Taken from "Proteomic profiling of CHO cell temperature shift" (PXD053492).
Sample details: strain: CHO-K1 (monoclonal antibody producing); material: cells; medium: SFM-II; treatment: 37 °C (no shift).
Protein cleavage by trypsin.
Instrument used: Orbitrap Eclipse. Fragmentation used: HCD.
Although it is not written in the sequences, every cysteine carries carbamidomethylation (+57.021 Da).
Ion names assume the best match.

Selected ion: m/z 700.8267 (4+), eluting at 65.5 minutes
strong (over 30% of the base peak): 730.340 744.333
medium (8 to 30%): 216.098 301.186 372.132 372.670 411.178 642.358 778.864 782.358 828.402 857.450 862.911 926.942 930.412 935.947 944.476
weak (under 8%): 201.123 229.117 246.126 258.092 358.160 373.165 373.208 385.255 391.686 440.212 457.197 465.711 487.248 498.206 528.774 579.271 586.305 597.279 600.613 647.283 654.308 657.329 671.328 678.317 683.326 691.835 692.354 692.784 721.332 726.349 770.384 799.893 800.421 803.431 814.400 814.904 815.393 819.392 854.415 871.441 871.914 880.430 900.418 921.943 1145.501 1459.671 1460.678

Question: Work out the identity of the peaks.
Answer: 216.098 int SQ, 246.126 a2, 258.092 int PC, 372.132 int PCN, 372.670 y6++, 373.208 y3, 391.686 b7++, 411.178 b3, 440.212 b8++, 457.197 y7-NH3++, 465.711 y7++, 487.248 y4, 498.206 b4, 579.271 b5-H2O, 597.279 b5, 647.283 y5, 654.308 b6, 721.332 b14-H2O++, 730.340 b14++, 744.333 y6, 778.864 b15++, 782.358 b7, 819.392 b16-H2O++, 828.402 b16++, 862.911 b17-H2O++, 871.914 b17++, 926.942 b18-H2O++, 930.412 y7, 935.947 b18++, 1145.501 y9, 1459.671 b14, 1460.678 b14 isotope

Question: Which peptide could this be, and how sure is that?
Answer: CLHSVGQPLTGHGDPVSQWPCNPEK (0.99)
Probable second peptide in the scan: KEAAWAITNATSGGTPEQIR (3+, m/z 701.03): 642.358 y5, 800.421 y7, 857.450 y8, 944.476 y9